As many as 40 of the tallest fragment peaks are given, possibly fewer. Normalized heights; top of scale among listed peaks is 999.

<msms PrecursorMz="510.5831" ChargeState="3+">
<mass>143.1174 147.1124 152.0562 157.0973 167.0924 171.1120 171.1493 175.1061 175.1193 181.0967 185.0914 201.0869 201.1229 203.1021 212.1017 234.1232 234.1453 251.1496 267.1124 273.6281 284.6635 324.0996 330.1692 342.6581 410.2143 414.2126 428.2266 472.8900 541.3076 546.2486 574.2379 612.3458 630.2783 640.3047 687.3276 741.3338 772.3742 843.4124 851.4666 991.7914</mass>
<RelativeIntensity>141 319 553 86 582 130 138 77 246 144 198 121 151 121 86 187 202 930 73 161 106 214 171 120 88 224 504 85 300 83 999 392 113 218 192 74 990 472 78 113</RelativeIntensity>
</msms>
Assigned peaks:
147.1124  y1
234.1453  y2
428.2266  y3
541.3076  y4
612.3458  y5
772.3742  y6
843.4124  y7
640.3047  y10^2
472.8900  y11^3
251.1496  b2
414.2126  b3
574.2379  b4
687.3276  b5
410.2143  y3-H2O
546.2486  a4
324.0996  int YC[Carbamidomethyl]
Possible identities:
* LHYC[Carbamidomethyl]IAC[Carbamidomethyl]AIH[Carbamidomethyl]SK [0.90]
Monoisotopic mass: 1528.7279 Da | Precursor error: -0.3 ppm | Backbone bonds with an ion: 11 of 11 | Source protein: Small ribosomal subunit protein eS26 (rps-26, O45499) | Location: 71-82 | Neutral mass: 1528.727 Da

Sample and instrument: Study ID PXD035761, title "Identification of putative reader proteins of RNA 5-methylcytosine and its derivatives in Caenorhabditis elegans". Material from Caenorhabditis elegans was analysed. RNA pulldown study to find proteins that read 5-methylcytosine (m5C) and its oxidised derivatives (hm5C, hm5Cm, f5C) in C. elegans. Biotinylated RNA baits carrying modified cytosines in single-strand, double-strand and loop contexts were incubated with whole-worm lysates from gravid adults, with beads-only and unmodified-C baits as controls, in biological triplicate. Sample conditions: material: whole worm lysate, RNA bait pulldown; time: gravid adult; medium: NGM plates with E. coli HB101. The peptides come from proteins digested with trypsin. The spectra were recorded on Q Exactive. Processing: isotope clusters collapsed and converted to charge 1; other peaks left as measured.